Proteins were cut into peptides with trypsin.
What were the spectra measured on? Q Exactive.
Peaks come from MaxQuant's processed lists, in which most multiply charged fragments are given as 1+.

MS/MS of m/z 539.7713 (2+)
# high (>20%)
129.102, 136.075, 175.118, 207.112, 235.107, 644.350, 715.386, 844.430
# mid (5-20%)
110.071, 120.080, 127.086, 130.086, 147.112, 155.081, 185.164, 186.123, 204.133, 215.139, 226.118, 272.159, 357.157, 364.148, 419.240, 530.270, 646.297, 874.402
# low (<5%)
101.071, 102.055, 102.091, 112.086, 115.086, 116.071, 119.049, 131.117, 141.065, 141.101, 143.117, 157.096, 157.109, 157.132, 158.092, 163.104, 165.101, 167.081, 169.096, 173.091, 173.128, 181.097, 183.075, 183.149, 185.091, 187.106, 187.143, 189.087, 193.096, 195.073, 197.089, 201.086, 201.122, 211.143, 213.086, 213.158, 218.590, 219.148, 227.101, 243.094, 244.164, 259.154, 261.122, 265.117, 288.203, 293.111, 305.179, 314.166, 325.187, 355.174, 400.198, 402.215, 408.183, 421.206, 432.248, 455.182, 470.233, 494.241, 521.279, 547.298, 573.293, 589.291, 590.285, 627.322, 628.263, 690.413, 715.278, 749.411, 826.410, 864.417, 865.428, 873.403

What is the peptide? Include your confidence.
AYEAPQMIR
Match probability: 99%

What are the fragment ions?
101.071 Q immonium; 102.055 E immonium; 112.086 R-NH3 immonium; 136.075 Y immonium; 141.101 AP-CO internal; 157.109 y1-H2O; 158.092 y1-NH3; 169.096 AP internal; 173.091 EA-CO internal; 175.118 y1; 183.075 EA-H2O internal; 201.086 EA internal; 207.112 a2; 226.118 PQ internal; 235.107 b2; 265.117 YE-CO internal; 288.203 y2; 293.111 YE internal; 314.166 y5-NH3++; 357.157 PQM internal; 364.148 b3; 402.215 y3-NH3; 419.240 y3; 530.270 y4-NH3; 547.298 y4; 627.322 y5-NH3; 644.350 y5; 715.386 y6; 844.430 y7

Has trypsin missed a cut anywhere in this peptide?
There are none.

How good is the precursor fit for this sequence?
The mass error is +0.3 ppm, as the calculated m/z is 539.7711.

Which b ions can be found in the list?
b2 and b3.